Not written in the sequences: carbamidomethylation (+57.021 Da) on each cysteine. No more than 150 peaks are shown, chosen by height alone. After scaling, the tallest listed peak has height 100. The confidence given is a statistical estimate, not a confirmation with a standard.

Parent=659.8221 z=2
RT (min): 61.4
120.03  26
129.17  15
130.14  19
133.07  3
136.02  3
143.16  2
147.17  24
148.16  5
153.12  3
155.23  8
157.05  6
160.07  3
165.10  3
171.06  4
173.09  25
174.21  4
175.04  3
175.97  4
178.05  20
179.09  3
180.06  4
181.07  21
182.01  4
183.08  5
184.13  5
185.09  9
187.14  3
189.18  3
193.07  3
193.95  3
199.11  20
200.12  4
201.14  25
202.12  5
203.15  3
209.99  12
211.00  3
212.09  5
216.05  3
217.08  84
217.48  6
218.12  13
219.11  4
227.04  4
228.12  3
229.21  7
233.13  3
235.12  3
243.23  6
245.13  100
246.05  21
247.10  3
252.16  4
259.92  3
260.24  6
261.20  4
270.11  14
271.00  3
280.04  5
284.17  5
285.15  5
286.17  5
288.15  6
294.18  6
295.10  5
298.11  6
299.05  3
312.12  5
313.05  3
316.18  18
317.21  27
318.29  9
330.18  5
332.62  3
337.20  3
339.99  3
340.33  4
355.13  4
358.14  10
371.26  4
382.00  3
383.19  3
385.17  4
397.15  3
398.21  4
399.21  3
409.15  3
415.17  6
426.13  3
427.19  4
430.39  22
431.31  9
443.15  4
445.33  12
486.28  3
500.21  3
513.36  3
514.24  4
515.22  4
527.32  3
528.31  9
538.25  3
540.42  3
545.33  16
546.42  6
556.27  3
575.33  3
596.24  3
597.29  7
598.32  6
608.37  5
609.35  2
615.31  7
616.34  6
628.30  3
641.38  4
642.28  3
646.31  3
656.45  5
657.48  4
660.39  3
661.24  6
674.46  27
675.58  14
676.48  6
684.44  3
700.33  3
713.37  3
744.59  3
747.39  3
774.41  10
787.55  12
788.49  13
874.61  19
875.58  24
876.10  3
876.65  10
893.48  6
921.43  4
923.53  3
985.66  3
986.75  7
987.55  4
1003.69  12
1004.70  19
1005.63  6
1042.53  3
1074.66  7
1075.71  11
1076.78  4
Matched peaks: y1-H2O at 129.17 | y1-NH3 at 130.14 | y1 at 147.17 | a2 at 217.08 | y2-NH3 at 243.23 | b2 at 245.13 | y2 at 260.24 | a3 at 288.15 | b3 at 316.18 | y3 at 317.21 | b4-H2O at 427.19 | y4 at 430.39 | y4 13C at 431.31 | b4 at 445.33 | b5-H2O at 514.24 | y5 at 545.33 | y5 13C at 546.42 | y6-H2O at 656.45 | y6 at 674.46 | y6 13C at 675.58 | b7 at 774.41 | y7 at 787.55 | y8 at 874.61 | y9 at 1003.69 | y10 at 1074.66
Candidate: DEAESIEDLGIK [confident, 99%]
Chemical formula: C55H91N13O24
Theoretical neutral mass: 1317.6300 Da
Error: -0.3 ppm
Bonds covered: 10 of 11
Peptide ends: one end was not made by the enzyme
Residues the ladder does not order: D1-E2

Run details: Protease for the digest: trypsin. Fragmentation by HCD. Fragment tolerance: 0.5 m/z.